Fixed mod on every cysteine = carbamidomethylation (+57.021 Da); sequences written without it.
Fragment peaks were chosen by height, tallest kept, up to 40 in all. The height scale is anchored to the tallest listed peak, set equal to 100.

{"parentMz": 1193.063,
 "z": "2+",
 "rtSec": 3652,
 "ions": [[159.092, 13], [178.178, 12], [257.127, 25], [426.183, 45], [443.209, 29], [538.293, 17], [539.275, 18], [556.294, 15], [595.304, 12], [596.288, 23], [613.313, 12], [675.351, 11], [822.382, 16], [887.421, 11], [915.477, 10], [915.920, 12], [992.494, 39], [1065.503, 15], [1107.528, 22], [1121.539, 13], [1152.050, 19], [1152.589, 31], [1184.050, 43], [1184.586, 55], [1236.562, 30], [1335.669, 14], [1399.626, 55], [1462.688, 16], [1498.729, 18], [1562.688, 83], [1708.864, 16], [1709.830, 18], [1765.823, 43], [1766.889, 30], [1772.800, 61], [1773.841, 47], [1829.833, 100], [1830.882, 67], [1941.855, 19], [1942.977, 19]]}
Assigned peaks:
| m/z | ion |
|---|---|
| 159.092 | imm(W) |
| 257.127 | b2 |
| 426.183 | b3-NH3 |
| 443.209 | b3 |
| 539.275 | b4-NH3 |
| 556.294 | b4 |
| 595.304 | b5-H2O |
| 596.288 | b5-NH3 |
| 613.313 | b5 |
| 675.351 | y6 |
| 822.382 | y7 |
| 992.494 | y9 |
| 1107.528 | y10 |
| 1184.050 | precursor-H2O++ |
| 1236.562 | y11 |
| 1399.626 | y12 |
| 1562.688 | y13 |
| 1772.800 | y15 |
| 1829.833 | y16 |
Peptide: QQWLGPIYYEDGIM[Oxidation]GNDITR
Conf.: 99%
Modified residues: oxidation on M14
Theoretical neutral mass: 2384.1107 Da
Matched intensity: 57%
Cleavages seen: 11 of 19
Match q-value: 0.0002
Observed mass: 2384.111 Da
Order not shown by the fragments: P6-I7, G12-I13, G15-R20

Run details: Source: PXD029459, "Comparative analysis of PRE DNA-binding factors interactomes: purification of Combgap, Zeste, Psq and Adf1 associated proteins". Derived from Drosophila melanogaster. Conditions of this sample: strain: S2 cells; material: nuclear extract; extract: immunoprecipitation eluate. Digestion protease: trypsin. Instrument for these spectra: Orbitrap Fusion Lumos.